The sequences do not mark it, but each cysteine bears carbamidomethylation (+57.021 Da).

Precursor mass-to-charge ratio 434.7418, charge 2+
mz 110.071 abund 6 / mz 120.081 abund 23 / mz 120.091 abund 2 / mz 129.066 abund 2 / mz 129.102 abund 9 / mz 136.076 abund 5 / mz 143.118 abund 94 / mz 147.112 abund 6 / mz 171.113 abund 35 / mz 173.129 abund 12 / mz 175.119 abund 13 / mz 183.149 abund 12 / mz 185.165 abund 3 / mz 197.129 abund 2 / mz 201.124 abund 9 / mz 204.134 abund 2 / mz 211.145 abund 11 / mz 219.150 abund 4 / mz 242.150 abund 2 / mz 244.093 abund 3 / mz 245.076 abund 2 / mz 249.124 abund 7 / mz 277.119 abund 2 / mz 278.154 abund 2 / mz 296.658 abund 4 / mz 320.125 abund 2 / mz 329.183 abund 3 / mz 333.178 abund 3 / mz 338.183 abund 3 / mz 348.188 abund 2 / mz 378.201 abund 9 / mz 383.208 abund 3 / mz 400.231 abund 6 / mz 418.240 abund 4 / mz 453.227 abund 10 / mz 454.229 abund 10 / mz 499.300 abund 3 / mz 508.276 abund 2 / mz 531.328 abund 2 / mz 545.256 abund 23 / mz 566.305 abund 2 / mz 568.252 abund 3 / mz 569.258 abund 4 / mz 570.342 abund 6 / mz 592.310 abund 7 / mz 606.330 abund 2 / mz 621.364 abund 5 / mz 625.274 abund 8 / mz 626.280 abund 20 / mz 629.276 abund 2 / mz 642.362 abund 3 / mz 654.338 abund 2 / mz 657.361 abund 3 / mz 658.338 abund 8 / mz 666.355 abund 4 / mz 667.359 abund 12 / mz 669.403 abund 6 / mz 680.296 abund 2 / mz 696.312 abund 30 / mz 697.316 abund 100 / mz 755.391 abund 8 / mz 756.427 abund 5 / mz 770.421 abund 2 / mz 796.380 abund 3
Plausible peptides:
* LPLPDEGK [90%]
Modifications: none; Calculated monoisotopic mass: 867.4702 Da; Species: Mus musculus; Observed mass: 867.469 Da; Order not fixed by the main ion series: P4-D5
Annotation:
mz 110.071 abund 6 none / mz 120.081 abund 23 none / mz 120.091 abund 2 none / mz 129.066 abund 2 none / mz 129.102 abund 9 y1-H2O / mz 136.076 abund 5 none / mz 143.118 abund 94 none / mz 147.112 abund 6 y1 / mz 171.113 abund 35 none / mz 173.129 abund 12 none / mz 175.119 abund 13 none / mz 183.149 abund 12 a2 / mz 185.165 abund 3 none / mz 197.129 abund 2 none / mz 201.124 abund 9 none / mz 204.134 abund 2 y2 / mz 211.145 abund 11 b2 / mz 219.150 abund 4 none / mz 242.150 abund 2 none / mz 244.093 abund 3 none / mz 245.076 abund 2 none / mz 249.124 abund 7 none / mz 277.119 abund 2 none / mz 278.154 abund 2 none / mz 296.658 abund 4 none / mz 320.125 abund 2 none / mz 329.183 abund 3 none / mz 333.178 abund 3 y3 / mz 338.183 abund 3 none / mz 348.188 abund 2 none / mz 378.201 abund 9 y7^2 / mz 383.208 abund 3 none / mz 400.231 abund 6 none / mz 418.240 abund 4 none / mz 453.227 abund 10 none / mz 454.229 abund 10 none / mz 499.300 abund 3 none / mz 508.276 abund 2 none / mz 531.328 abund 2 none / mz 545.256 abund 23 y5 / mz 566.305 abund 2 none / mz 568.252 abund 3 none / mz 569.258 abund 4 none / mz 570.342 abund 6 none / mz 592.310 abund 7 none / mz 606.330 abund 2 none / mz 621.364 abund 5 none / mz 625.274 abund 8 none / mz 626.280 abund 20 none / mz 629.276 abund 2 none / mz 642.362 abund 3 none / mz 654.338 abund 2 none / mz 657.361 abund 3 none / mz 658.338 abund 8 y6 / mz 666.355 abund 4 none / mz 667.359 abund 12 none / mz 669.403 abund 6 none / mz 680.296 abund 2 none / mz 696.312 abund 30 none / mz 697.316 abund 100 none / mz 755.391 abund 8 y7 / mz 756.427 abund 5 none / mz 770.421 abund 2 none / mz 796.380 abund 3 none

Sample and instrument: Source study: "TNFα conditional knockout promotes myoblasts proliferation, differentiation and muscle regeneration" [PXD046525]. Sample species: Mus musculus. Recorded for this sample: material: primary myoblasts; genotype: floxed control (Tnf flox); time: 2 days differentiation; extract: cytoplasmic protein fraction. The proteins had been digested by trypsin. How were the spectra acquired? On Orbitrap Exploris 480, using HCD.